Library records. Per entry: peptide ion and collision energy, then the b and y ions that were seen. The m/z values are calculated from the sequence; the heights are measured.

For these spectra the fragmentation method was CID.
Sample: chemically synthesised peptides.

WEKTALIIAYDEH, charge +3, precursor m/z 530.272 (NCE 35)
```
[156.08, 0.08] y1
[282.11, 0.02] y4++
[285.12, 0.09] y2
[316.13, 0.03] b2
[317.63, 0.09] y5++
[365.20, 0.08] b6++
[374.17, 0.80] y6++
[400.15, 0.14] y3
[421.74, 0.38] b7++
[430.71, 0.09] y7++
[444.22, 0.08] b3
[478.28, 0.80] b8++
[487.25, 0.17] y8++
[513.80, 0.68] b9++
[522.77, 0.01] y9++
[545.27, 0.04] b4
[563.21, 1.00] y4
[573.30, 0.01] y10++
[595.33, 0.11] b10++
[616.31, 0.07] b5
[634.25, 0.97] y5
[637.34, 0.11] y11++
[652.85, 0.12] b11++
[701.86, 0.16] y12++
[717.37, 0.13] b12++
[729.39, 0.24] b6
[747.33, 0.46] y6
[842.48, 0.64] b7
[860.41, 0.03] y7
[955.56, 0.05] b8
[1026.60, 0.02] b9
```

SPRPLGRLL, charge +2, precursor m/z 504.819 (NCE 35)
```
[185.09, 0.03] b2
[245.19, 0.05] y2
[276.17, 0.02] b5++
[334.73, 0.03] y6++
[341.19, 0.18] b3
[382.73, 0.71] b7++
[401.29, 0.02] y3
[412.78, 0.26] y7++
[438.25, 0.04] b4
[439.27, 0.14] b8++
[458.31, 0.06] y4
[461.30, 0.10] y8++
[551.33, 0.06] b5
[571.39, 0.03] y5
[608.35, 0.05] b6
[668.45, 1.00] y6
[877.54, 0.01] b8
```

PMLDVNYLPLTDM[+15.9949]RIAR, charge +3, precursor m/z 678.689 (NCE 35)
```
[229.10, 0.06] b2
[331.69, 0.04] y5++
[342.18, 0.03] b3
[457.21, 0.07] b4
[544.80, 0.06] y9++
[556.28, 0.03] b5
[601.34, 0.07] y10++
[662.38, 0.03] y5
[670.32, 0.02] b6
[739.89, 0.24] y12++
[789.43, 0.23] y13++
[838.41, 0.01] b14++
[846.94, 0.38] y14++
[894.95, 0.02] b15++
[903.48, 1.00] y15++
[969.00, 0.20] y16++
[1372.68, 0.01] b12
```

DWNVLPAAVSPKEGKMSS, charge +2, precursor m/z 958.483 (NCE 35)
```
[302.11, 0.05] b2
[416.16, 0.10] b3
[452.22, 0.02] y4
[509.24, 0.02] y5
[515.22, 0.19] b4
[628.31, 0.13] b5
[638.28, 0.02] y6
[644.83, 0.04] y13++
[701.37, 0.04] y14++
[725.36, 0.01] b6
[750.91, 0.02] y15++
[766.38, 0.06] y7
[796.40, 0.02] b7
[807.93, 0.04] y16++
[862.45, 0.05] b16++
[863.43, 0.13] y8
[867.44, 0.03] b8
[900.97, 0.13] y17++
[905.96, 0.10] b17++
[950.46, 0.09] y9
[966.50, 0.02] b9
[1049.53, 0.09] y10
[1053.54, 0.02] b10
[1120.57, 0.06] y11
[1191.60, 0.03] y12
[1288.66, 1.00] y13
[1401.74, 0.15] y14
[1407.73, 0.02] b13
[1500.81, 0.01] y15
```

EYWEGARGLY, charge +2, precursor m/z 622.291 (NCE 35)
```
[182.08, 0.21] y1
[293.11, 0.10] b2
[295.17, 0.05] y2
[352.19, 0.08] y3
[475.21, 0.05] b8++
[476.24, 0.31] y8++
[479.19, 0.09] b3
[508.29, 0.46] y4
[531.75, 0.45] b9++
[557.77, 0.03] y9++
[579.32, 0.14] y5
[608.24, 0.14] b4
[636.35, 1.00] y6
[665.26, 0.02] b5
[736.29, 0.06] b6
[765.39, 0.52] y7
[892.39, 0.14] b7
[949.42, 0.11] b8
[951.47, 0.34] y8
[1062.50, 0.47] b9
```

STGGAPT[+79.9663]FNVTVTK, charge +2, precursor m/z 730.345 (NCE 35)
```
[248.16, 0.08] y2
[303.13, 0.02] b4
[347.23, 0.05] y3
[374.17, 0.22] b5
[448.28, 0.18] y4
[471.22, 0.12] b6
[495.24, 0.10] y8++
[543.77, 0.36] y9++
[547.34, 0.07] y5
[579.28, 0.11] y10++
[607.79, 0.07] y11++
[636.31, 0.40] y12++
[652.23, 0.03] b7
[661.39, 0.21] y6
[686.83, 0.03] y13++
[799.30, 0.02] b8
[808.46, 0.09] y7
[913.35, 0.02] b9
[989.47, 0.18] y8
[1012.41, 0.06] b10
[1086.52, 1.00] y9
[1113.46, 0.01] b11
[1157.56, 0.04] y10
[1212.53, 0.03] b12
[1214.58, 0.05] y11
[1271.60, 0.02] y12
[1313.58, 0.02] b13
```

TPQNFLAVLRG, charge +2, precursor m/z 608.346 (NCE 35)
```
[199.11, 0.05] b2
[232.14, 0.10] y2
[314.71, 0.03] y6++
[327.17, 0.04] b3
[345.22, 0.45] y3
[441.21, 0.14] b4
[444.29, 0.55] y4
[445.27, 0.11] y8++
[509.30, 0.23] y9++
[515.33, 0.92] y5
[557.82, 1.00] y10++
[570.83, 0.90] b10++
[588.28, 0.20] b5
[628.41, 0.99] y6
[701.36, 0.14] b6
[772.40, 0.09] b7
[775.48, 0.55] y7
[871.47, 0.14] b8
[889.53, 0.68] y8
[984.55, 0.07] b9
[1017.58, 0.33] y9
[1114.64, 0.01] y10
```

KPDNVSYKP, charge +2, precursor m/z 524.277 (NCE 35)
```
[226.15, 0.08] b2
[244.17, 0.12] y2
[341.18, 0.18] b3
[354.19, 0.05] y6++
[402.70, 0.02] b7++
[411.70, 0.04] y7++
[455.22, 0.05] b4
[460.23, 0.20] y8++
[466.75, 0.57] b8++
[494.26, 0.39] y4
[554.29, 0.25] b5
[641.33, 0.16] b6
[707.37, 0.13] y6
[804.39, 1.00] b7
[822.40, 0.24] y7
[919.45, 0.22] y8
[932.48, 0.89] b8
```

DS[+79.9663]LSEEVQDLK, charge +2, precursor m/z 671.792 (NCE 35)
```
[260.20, 0.28] y2
[283.03, 0.11] b2
[301.68, 0.02] y5++
[366.20, 0.07] y6++
[375.22, 0.55] y3
[396.12, 0.21] b3
[474.24, 0.06] y8++
[483.15, 0.20] b4
[503.28, 0.80] y4
[530.78, 0.43] y9++
[602.35, 0.68] y5
[612.19, 0.12] b5
[614.28, 1.00] y10++
[731.39, 0.56] y6
[741.23, 0.17] b6
[840.30, 0.17] b7
[860.44, 0.44] y7
[947.47, 0.91] y8
[968.36, 0.13] b8
[1060.55, 0.31] y9
[1083.39, 0.11] b9
[1196.47, 0.13] b10
```

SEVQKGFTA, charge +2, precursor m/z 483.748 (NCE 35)
```
[191.10, 0.24] y2
[217.08, 0.69] b2
[286.66, 0.02] b5++
[316.15, 0.29] b3
[326.18, 0.02] y6++
[338.17, 0.03] y3
[375.71, 0.38] y7++
[395.19, 0.25] y4
[439.22, 1.00] b8++
[440.23, 0.41] y8++
[444.21, 0.15] b4
[523.29, 0.17] y5
[572.30, 0.06] b5
[629.33, 0.03] b6
[651.35, 0.51] y6
[750.41, 0.97] y7
[776.39, 0.44] b7
[877.44, 0.06] b8
```

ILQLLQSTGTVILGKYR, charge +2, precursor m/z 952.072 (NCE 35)
```
[338.18, 0.12] y2
[355.23, 0.25] b3
[466.28, 0.11] y3
[468.32, 0.14] b4
[523.30, 0.32] y4
[554.33, 0.03] y10++
[581.40, 0.17] b5
[597.85, 0.03] y11++
[636.38, 0.39] y5
[661.88, 0.06] y12++
[709.46, 0.14] b6
[718.42, 0.08] y13++
[749.47, 0.44] y6
[774.96, 0.24] y14++
[783.48, 0.03] b15++
[796.49, 0.08] b7
[838.99, 0.31] y15++
[848.54, 0.26] y7
[865.02, 0.03] b16++
[895.53, 0.14] y16++
[897.54, 0.15] b8
[1006.60, 0.67] y9
[1055.61, 0.07] b10
[1107.65, 0.54] y10
[1154.68, 0.06] b11
[1194.68, 1.00] y11
[1267.76, 0.08] b12
[1322.74, 0.92] y12
[1380.85, 0.04] b13
[1435.83, 0.38] y13
[1437.87, 0.03] b14
[1548.91, 0.14] y14
[1565.96, 0.03] b15
[1676.97, 0.03] y15
[1729.03, 0.07] b16
```

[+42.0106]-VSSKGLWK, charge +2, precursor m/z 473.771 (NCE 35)
```
[147.11, 0.07] y1
[229.12, 0.04] b2
[316.15, 0.06] b3
[333.19, 0.13] y2
[359.72, 0.10] y6++
[400.72, 0.01] b7++
[403.23, 1.00] y7++
[444.25, 0.03] b4
[446.28, 0.07] y3
[501.27, 0.02] b5
[503.30, 0.26] y4
[614.35, 0.10] b6
[631.39, 0.22] y5
[718.42, 0.16] y6
[800.43, 0.06] b7
[805.46, 0.56] y7
```

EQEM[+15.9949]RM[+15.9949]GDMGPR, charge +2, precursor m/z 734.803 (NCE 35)
```
[460.23, 0.85] y4
[541.73, 0.23] y9++
[670.28, 1.00] y11++
[1009.37, 0.46] b8
```

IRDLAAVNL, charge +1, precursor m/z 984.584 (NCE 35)
```
[385.22, 0.12] b3
[498.30, 0.03] b4
[569.34, 0.05] b5
[640.38, 0.09] b6
[739.45, 0.16] b7
[853.49, 0.29] b8
[871.50, 1.00] y8
```